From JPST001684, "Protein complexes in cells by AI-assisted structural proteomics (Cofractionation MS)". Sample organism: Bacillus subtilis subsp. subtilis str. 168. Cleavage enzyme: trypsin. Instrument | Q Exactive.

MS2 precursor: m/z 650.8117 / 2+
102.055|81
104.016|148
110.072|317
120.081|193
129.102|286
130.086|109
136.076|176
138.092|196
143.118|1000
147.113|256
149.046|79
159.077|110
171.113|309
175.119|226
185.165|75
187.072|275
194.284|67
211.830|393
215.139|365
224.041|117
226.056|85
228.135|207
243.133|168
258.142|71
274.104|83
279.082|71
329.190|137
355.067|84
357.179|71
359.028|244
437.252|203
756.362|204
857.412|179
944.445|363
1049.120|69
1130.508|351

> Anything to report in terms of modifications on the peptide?
No modification to report.

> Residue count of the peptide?
The peptide has 12 residues.

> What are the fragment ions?
175.119 -> y1 | 437.252 -> y3 | 756.362 -> y6 | 857.412 -> y7 | 944.445 -> y8 | 1130.508 -> y10 | 171.113 -> b2 | 228.135 -> b3 | 357.179 -> b4 | 143.118 -> a2 | 159.077 -> internal TG | 187.072 -> internal GE | 274.104 -> internal GES | 102.055 -> immonium E | 120.081 -> immonium F | 136.076 -> immonium Y

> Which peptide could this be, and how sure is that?
1. GIGESTGFDYVR	0.99

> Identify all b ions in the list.
b2, b3 and b4.

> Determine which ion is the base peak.
Assignment for m/z 143.118: a2, i.e. the first 2 residues (GI), charge 1+, minus CO.

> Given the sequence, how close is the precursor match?
From the calculated m/z, 650.8120, an error of -0.5 ppm follows.